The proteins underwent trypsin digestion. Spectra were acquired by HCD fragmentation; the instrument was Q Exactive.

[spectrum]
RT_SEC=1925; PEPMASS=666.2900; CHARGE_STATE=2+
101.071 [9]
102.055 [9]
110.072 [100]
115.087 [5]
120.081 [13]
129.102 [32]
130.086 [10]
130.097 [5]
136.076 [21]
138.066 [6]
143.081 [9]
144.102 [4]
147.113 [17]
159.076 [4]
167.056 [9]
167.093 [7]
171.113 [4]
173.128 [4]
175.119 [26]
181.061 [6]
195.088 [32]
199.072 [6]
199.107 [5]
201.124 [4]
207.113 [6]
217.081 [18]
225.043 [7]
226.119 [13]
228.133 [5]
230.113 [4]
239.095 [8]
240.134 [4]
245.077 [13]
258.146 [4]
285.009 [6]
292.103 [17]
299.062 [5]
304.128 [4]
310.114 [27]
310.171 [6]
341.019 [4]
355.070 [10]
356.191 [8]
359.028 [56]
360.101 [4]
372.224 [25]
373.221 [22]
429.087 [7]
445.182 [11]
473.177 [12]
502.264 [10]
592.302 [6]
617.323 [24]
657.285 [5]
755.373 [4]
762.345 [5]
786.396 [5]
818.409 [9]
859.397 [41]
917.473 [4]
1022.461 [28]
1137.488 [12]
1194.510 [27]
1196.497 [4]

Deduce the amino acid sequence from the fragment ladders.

The 2+ precursor ion, m/z 666.2900, has neutral mass 1330.565 Da.

y series, read from the C-terminus, starting from water plus a proton (19.018):
y1 175.119: +156.101 = R
y3 373.221: +198.102 = a gap, perhaps P + T
y4 502.264: +129.043 = E
y6 762.345: +260.081 = a gap, perhaps E + M
y7 859.397: +97.052 = P
y8 1022.461: +163.064 = Y
y9 1137.488: +115.027 = D
y10 1194.510: +57.022 = G
Whole peptide (MH+) minus the last y ion: 137.06 = H

b-ion ladder, read starting at the N-terminus, from a single proton (1.007):
b2 195.088: +194.081 = a gap, perhaps G + H
b3 310.114: +115.026 = D
b4 473.177: +163.063 = Y

Combined: HGDYP[260.081]E[198.102]R. These steps give only the mass of each gap.

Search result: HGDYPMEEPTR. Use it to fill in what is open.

ME accounts for the 260.081 gap (calc. 260.083).
PT accounts for the 198.102 gap (calc. 198.100).
Whole peptide: calculated 1330.561 Da, measured 1330.565.

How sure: 99%
Interpreted peaks: 102.055 is imm E; 110.072 is imm H; 136.076 is imm Y; 167.093 is a2; 171.113 is internal PT-CO; 175.119 is y1; 195.088 is b2; 199.107 is internal PT; 292.103 is b3-H2O; 310.114 is b3; 356.191 is y3-NH3; 373.221 is y3; 445.182 is a4; 473.177 is b4; 502.264 is y4; 657.285 is p-H2O^2+; 762.345 is y6; 859.397 is y7; 1022.461 is y8; 1137.488 is y9; 1194.510 is y10